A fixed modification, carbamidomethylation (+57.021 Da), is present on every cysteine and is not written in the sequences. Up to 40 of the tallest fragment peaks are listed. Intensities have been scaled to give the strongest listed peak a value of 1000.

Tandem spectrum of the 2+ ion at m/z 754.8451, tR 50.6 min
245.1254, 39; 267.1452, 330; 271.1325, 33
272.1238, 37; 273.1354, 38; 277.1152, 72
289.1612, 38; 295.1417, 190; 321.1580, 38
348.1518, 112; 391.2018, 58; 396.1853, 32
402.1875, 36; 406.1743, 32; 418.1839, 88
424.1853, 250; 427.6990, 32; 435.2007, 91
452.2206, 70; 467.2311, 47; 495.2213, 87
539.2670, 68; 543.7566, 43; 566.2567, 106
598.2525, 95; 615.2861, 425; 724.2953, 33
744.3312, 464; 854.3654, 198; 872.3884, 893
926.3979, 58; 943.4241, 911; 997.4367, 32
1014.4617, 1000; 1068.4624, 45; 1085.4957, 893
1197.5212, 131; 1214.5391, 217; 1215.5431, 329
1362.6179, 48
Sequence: FFEAAAQEYYNR, 99%
Chemical formula: C70H93N17O21
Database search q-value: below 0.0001
Observed mass: 1507.676 Da
Order taken from the database: N11-R12
Peak assignments: 289.16 (y2) | 452.22 (y3) | 615.29 (y4) | 744.33 (y5) | 872.39 (y6) | 943.42 (y7) | 1014.46 (y8) | 1085.50 (y9) | 1214.54 (y10) | 295.14 (b2) | 424.19 (b3) | 495.22 (b4) | 566.26 (b5) | 435.20 (y3-NH3) | 926.40 (y7-NH3) | 997.44 (y8-NH3) | 1068.46 (y9-NH3) | 1197.52 (y10-NH3) | 406.17 (b3-H2O) | 267.15 (a2) | 272.12 (EAA internal) | 277.12 (FE internal) | 348.15 (FEA internal)

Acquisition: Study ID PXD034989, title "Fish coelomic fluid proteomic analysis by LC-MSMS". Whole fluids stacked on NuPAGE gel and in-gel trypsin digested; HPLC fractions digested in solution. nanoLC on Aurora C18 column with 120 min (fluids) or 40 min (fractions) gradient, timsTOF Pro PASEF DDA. Peptides were produced with trypsin as the protease. The instrument used was timsTOF Pro.